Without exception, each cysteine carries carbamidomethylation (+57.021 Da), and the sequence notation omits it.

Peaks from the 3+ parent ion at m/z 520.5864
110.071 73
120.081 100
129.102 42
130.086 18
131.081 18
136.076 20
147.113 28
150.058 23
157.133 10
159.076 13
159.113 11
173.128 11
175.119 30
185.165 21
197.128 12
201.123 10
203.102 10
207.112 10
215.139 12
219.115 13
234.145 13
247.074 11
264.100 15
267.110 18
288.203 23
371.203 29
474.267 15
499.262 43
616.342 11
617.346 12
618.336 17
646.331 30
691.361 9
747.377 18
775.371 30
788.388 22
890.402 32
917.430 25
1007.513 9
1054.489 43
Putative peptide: ASFTVHEGDAAGELR [99%]
Monoisotopic mass: 1558.7376 Da | Mass error: -0.1 ppm | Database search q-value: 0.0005 | Neutral mass: 1558.737 Da
Fragment matches: 110.071 [H immonium], 120.081 [F immonium], 131.081 [a2], 159.076 [b2], 173.128 [int(TV-CO)], 175.119 [y1], 201.123 [int(TV)], 267.110 [int(HE)], 288.203 [y2], 474.267 [y4], 616.342 [y6], 788.388 [y8], 917.430 [y9], 1054.489 [y10]

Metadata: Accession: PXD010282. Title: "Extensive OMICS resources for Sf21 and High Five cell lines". The study's record names Spodoptera frugiperda and Trichoplusia ni. The sample: strain: Sf21; material: cells; extract: tryptic peptides, high pH reversed-phase prefractionated; method: MaxQuant Andromeda peak list, HCD FTMS. The enzyme used for digestion was trypsin. Processing: isotope clusters collapsed and converted to charge 1; other peaks left as measured.